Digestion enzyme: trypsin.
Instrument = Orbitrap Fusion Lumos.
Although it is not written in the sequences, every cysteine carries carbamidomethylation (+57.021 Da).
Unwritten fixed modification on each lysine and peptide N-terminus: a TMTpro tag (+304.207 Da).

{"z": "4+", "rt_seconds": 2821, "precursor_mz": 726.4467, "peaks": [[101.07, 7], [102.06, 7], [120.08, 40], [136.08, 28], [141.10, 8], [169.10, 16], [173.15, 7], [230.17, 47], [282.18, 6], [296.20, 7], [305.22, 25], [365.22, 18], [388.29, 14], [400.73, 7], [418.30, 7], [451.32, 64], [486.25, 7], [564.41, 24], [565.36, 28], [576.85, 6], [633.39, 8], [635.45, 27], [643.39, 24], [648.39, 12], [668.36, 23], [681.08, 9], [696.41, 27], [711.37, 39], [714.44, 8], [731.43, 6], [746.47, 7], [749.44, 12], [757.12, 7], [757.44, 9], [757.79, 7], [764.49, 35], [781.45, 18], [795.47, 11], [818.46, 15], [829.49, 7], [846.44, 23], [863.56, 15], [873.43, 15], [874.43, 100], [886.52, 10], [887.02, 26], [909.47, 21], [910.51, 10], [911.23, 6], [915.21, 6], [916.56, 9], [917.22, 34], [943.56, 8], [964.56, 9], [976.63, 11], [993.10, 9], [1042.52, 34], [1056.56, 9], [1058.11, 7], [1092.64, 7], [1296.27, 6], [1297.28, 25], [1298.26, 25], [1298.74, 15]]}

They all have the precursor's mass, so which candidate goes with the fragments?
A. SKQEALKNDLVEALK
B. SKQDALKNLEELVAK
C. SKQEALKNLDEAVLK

The answer is A, SKQEALKNDLVEALK. b and y ions matched in the spectrum: 8 for A, 2 for B and 5 for C.

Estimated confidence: strong, 90%
Peak assignments:
101.07,imm. Q
102.06,imm. E
305.22,intact tag
451.32,y1
564.41,y2
576.85,b5++
633.39,b6++
635.45,y3
764.49,y4
863.56,y5
976.63,y6
Likely also present: YEGGYPALTEVMNK/3 at m/z 727.39, with y2 565.36, y3 696.41, b4 711.37, y4 795.47, b5 874.43, b7 1042.52